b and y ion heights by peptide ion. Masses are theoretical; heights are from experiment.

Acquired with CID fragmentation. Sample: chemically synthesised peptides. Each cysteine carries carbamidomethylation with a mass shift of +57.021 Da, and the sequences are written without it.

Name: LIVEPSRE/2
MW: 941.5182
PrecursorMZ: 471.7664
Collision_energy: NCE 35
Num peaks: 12
227.175 410 b2
244.627 20 y4++
326.244 120 b3
358.682 220 y6++
398.240 20 b7++
415.224 20 y7++
455.286 230 b4
488.246 519 y4
617.289 300 y5
716.357 999 y6
795.472 10 b7
829.441 10 y7

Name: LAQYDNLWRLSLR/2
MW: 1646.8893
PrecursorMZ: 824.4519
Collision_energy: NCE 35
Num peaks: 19
288.203 10 y2
375.235 50 y3
472.295 10 y7++
476.250 20 b4
488.319 100 y4
529.317 999 y8++
580.796 20 b9++
586.830 20 y9++
591.277 30 b5
644.420 20 y5
668.362 50 y10++
732.391 40 y11++
767.910 70 y12++
943.584 20 y7
1057.626 60 y8
1160.585 60 b9
1273.669 50 b10
1360.701 30 b11
1473.785 110 b12

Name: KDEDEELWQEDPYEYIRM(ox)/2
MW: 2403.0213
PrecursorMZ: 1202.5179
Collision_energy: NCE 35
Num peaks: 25
435.238 10 y3
488.199 62 b4
598.302 72 y4
617.241 21 b5
727.344 41 y5
746.284 51 b6
859.368 144 b7
890.408 10 y6
987.460 999 y7
1045.447 206 b8
1102.487 165 y8
1119.995 196 b17++
1138.470 103 y17++
1173.506 134 b9
1231.530 93 y9
1302.548 134 b10
1359.589 185 y10
1417.575 886 b11
1545.668 196 y11
1658.752 82 y12
1677.692 31 b13
1787.795 31 y13
1806.734 62 b14
1916.837 72 y14
1969.797 21 b15

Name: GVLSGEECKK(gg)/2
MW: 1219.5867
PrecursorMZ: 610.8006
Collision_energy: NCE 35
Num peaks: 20
261.156 110 y1
270.181 90 b3
357.213 100 b4
389.251 80 y2
414.235 20 b5
432.698 50 y6++
476.214 260 y7++
480.726 20 b9++
532.756 999 y8++
543.277 60 b6
549.281 230 y3
582.290 180 y9++
672.320 60 b7
678.324 250 y4
807.367 140 y5
832.351 40 b8
864.388 480 y6
951.420 589 y7
960.445 100 b9
1064.504 50 y8

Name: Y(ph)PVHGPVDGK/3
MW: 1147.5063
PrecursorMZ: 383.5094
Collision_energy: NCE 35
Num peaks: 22
147.113 30 y1
204.134 250 y2
258.145 30 y5++
286.656 100 y6++
289.112 40 b4++
317.623 20 b5++
319.161 100 y3
341.090 180 b2
355.185 470 y7++
366.149 300 b6++
404.719 769 y8++
415.683 120 b7++
418.230 50 y4
440.158 30 b3
453.246 999 y9++
473.197 500 b8++
501.708 40 b9++
515.282 20 y5
572.304 70 y6
577.217 40 b4
634.238 20 b5
709.363 20 y7

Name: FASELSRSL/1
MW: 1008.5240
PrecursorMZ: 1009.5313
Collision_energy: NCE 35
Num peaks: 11
306.145 20 b3
375.235 50 y3
435.187 60 b4
462.267 120 y4
548.271 80 b5
575.351 589 y5
635.304 40 b6
704.394 80 y6
791.426 999 y7
862.463 70 y8
878.437 350 b8

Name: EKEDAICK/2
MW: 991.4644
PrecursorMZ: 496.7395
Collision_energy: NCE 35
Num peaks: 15
147.113 50 y1
258.145 50 b2
307.143 370 y2
343.671 20 b6++
368.171 30 y6++
387.187 120 b3
420.228 190 y3
423.687 70 b7++
432.218 320 y7++
491.265 629 y4
502.214 50 b4
606.292 350 y5
686.336 70 b6
735.334 999 y6
846.366 120 b7

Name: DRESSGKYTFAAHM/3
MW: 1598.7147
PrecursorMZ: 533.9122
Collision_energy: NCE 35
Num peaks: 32
201.093 20 b3++
244.609 10 b4++
272.135 30 b2
287.117 170 y2
288.634 30 y5++
339.157 20 y6++
358.154 70 y3
380.683 60 b7++
401.178 80 b3
420.689 90 y7++
429.191 150 y4
462.215 529 b8++
484.737 999 y8++
488.210 100 b4
512.738 270 b9++
513.247 130 y9++
556.763 30 y10++
575.242 150 b5
576.260 470 y5
586.273 70 b10++
600.279 120 y11++
621.791 130 b11++
632.263 420 b6
657.310 420 b12++
664.801 40 y12++
677.308 639 y6
725.839 749 b13++
742.851 40 y13++
760.358 470 b7
840.371 330 y7
923.422 30 b8
968.466 30 y8